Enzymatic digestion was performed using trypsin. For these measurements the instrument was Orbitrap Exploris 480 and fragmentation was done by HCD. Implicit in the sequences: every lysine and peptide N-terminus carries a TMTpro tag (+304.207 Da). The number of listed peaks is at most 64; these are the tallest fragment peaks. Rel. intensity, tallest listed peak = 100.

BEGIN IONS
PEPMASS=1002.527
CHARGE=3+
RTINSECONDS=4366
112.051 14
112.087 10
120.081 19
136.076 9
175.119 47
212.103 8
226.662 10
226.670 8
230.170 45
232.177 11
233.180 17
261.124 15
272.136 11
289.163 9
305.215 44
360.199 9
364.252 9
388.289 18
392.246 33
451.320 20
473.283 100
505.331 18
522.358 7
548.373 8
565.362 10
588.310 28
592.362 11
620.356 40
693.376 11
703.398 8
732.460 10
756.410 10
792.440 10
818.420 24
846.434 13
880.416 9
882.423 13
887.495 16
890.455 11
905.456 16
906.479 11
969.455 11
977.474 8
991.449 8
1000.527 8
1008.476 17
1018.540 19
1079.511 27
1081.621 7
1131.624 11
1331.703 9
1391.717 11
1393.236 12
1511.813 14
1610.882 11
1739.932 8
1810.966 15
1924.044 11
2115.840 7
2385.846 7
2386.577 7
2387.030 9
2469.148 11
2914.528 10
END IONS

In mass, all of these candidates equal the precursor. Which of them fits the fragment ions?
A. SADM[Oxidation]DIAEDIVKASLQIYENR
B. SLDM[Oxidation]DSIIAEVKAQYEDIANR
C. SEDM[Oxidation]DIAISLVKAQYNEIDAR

Choice B (SLDM[Oxidation]DSIIAEVKAQYEDIANR). For the b and y ions, the match counts are 3 for A, 19 for B and 10 for C.

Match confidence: 99%
Fragment matches:
175.12	y1 +R
289.16	y2 +N
360.20	y3 +A
473.28	y4 +I
588.31	y5 +D
880.42	y7 +YE
1008.48	y8 +Q
1079.51	y9 +A
1511.81	y10 +K
756.41	y10++
1610.88	y11 +V
1739.93	y12 +E
1810.97	y13 +A
1924.04	y14 +I
392.25	b1 +S
505.33	b2 +L
620.36	b3 +D
882.42	b5 +M[Oxidation]D
969.46	b6 +S
272.14	y2-NH3
991.45	y8-NH3
703.40	b4-CH4SO
818.42	b5-CH4SO
905.46	b6-CH4SO
1018.54	b7-CH4SO
1131.62	b8-CH4SO
1331.70	b10-CH4SO
364.25	a1
592.36	a3
732.46	internal-AEVK
112.09	imm R-NH3
136.08	imm Y
305.22	intact tag